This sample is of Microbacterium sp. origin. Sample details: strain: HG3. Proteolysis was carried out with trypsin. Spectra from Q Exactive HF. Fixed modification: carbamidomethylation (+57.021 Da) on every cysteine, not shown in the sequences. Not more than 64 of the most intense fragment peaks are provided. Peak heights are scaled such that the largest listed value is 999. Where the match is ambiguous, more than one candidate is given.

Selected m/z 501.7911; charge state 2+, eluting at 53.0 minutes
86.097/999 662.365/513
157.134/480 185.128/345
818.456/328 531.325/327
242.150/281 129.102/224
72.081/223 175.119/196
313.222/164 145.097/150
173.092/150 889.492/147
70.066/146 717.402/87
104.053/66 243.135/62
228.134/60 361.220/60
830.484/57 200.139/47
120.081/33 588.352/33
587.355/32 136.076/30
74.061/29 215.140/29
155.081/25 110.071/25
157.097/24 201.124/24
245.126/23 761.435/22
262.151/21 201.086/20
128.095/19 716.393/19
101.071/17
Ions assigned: 175.12: y1 +R, 262.15: y2 +S, 361.22: y3 +V, 531.33: y5 +GI, 662.37: y6 +M, 761.44: y7 +V, 818.46: y8 +G, 889.49: y9 +A, 185.13: b2 +LA, 242.15: b3 +G, 245.13: y2-NH3, 157.13: a2, 129.10: int GV-CO, 157.10: int GV, 228.13: int AGV, 72.08: imm(V), 86.10: imm(L/I), 104.05: imm(M)
Leading candidate: LAGVMGIVSR, 99%
Modifications: none; Chemical formula: C43H79N13O12S; Monoisotopic mass: 1001.5692 Da; Error: -1.5 ppm; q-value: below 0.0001; Source protein: MOSC domain-containing protein (NMQ05_03510, A0ACD4B817); Location: 145-154